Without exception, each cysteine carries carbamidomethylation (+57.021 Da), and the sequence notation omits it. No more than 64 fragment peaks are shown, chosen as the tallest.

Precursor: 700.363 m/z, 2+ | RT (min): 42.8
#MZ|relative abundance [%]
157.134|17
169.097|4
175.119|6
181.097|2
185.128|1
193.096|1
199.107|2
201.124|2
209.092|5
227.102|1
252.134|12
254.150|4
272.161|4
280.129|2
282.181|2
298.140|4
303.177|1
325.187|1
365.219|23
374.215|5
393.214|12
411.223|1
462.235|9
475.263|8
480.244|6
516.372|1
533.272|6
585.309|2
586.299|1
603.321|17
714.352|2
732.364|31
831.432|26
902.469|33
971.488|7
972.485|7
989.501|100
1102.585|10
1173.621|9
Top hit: EPAISAVEQTAQR, 99%
Formula: C58H98N18O22
Calculated mass: 1398.7103 Da
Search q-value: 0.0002
From protein: Titin (Ttn, A2ASS6)
Location: 439-451
Protein's organism: Mus musculus
Order not fixed by the main ion series: E1-P2
Peak annotations: 157.134 -> AI-CO internal | 169.097 -> PA internal | 175.119 -> y_1 | 185.128 -> AI internal | 199.107 -> a_2 | 201.124 -> IS internal | 209.092 -> b_2-H2O | 227.102 -> b_2 | 254.150 -> AIS-H2O internal | 272.161 -> AIS internal | 280.129 -> b_3-H2O | 282.181 -> PAI internal | 298.140 -> b_3 | 303.177 -> y_2 | 374.215 -> y_3 | 393.214 -> b_4-H2O | 411.223 -> b_4 | 475.263 -> y_4 | 480.244 -> b_5-H2O | 585.309 -> y_5-H2O | 586.299 -> y_5-NH3 | 603.321 -> y_5 | 714.352 -> y_6-H2O | 732.364 -> y_6 | 831.432 -> y_7 | 902.469 -> y_8 | 971.488 -> y_9-H2O | 972.485 -> y_9-H2O M+1 | 989.501 -> y_9 | 1102.585 -> y_10 | 1173.621 -> y_11

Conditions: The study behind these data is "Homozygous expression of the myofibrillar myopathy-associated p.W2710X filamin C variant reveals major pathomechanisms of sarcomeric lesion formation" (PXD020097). The specimen is from Mus musculus. Experimental condition: material: soleus muscle fiber sarcoplasm, laser-microdissected; extract: tryptic digest. Protease used: trypsin. Source instrument: Q Exactive.